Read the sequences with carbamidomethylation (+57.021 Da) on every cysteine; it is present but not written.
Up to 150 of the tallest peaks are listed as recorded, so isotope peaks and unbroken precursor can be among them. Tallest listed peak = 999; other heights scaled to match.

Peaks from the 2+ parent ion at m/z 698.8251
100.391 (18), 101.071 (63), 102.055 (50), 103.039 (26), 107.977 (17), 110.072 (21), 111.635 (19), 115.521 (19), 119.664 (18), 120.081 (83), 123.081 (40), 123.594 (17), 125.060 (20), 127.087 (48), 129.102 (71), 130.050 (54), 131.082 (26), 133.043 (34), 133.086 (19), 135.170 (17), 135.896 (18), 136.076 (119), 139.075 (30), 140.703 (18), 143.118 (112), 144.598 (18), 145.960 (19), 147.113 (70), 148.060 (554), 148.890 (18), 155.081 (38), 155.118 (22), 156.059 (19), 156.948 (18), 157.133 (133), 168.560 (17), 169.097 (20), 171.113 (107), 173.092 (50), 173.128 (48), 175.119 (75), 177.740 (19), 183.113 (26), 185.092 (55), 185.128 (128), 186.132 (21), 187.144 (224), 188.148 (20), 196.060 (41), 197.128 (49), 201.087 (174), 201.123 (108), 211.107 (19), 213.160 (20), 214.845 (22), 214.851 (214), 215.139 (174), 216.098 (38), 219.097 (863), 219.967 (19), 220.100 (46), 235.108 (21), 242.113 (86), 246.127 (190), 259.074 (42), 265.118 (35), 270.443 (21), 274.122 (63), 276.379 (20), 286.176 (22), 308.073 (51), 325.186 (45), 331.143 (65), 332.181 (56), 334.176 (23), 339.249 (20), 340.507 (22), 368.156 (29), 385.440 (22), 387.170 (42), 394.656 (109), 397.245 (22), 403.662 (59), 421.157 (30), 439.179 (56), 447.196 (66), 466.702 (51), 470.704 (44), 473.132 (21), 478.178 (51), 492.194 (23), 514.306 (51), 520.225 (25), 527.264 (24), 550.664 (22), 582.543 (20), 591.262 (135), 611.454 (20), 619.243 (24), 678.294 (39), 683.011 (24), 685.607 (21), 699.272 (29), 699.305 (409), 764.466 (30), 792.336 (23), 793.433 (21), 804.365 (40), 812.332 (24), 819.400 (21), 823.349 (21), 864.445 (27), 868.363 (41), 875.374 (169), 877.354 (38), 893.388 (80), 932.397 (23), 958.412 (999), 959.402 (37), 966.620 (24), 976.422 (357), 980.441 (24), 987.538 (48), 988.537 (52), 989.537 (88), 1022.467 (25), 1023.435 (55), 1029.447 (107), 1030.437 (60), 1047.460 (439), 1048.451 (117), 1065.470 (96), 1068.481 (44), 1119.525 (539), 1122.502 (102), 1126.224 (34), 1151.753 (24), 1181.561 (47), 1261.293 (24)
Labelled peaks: y1 = 148.060; y2 = 219.097; y3 = 332.181; b2 = 171.113; b3 = 331.143; b4 = 478.178; b5 = 591.262; b6 = 678.294; b7 = 792.336; b8 = 893.388; b10 = 1065.470; y1-H2O = 130.050; y2-H2O = 201.087; b5-CH4SO = 527.264; b8-H2O = 875.374; b9-H2O = 976.422; b10-H2O = 1047.460; a2 = 143.118; int TAI = 286.176; int CM(ox)L = 421.157; int VCM(ox)L = 520.225; immonium E = 102.055; immonium C(cam) = 133.043; y2 iso1 = 220.100
Suggested sequence: AVCM(ox)LSNTTAIAE
Est. probability: 0.99
Mods: oxidation on M4; Cleavages seen: 10 of 12; Observed mass: 1395.636 Da; Specificity: one end was not made by the enzyme

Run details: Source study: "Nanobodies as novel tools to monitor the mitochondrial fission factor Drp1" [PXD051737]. This one is from Homo sapiens. Sample conditions: strain: U2OS; material: cell lysate pull-down (bound fraction); extract: nanotrap immunoprecipitation. Digestion was done with trypsin. These spectra were measured on Q Exactive HF. Peaks come from MaxQuant's processed lists, in which most multiply charged fragments are given as 1+.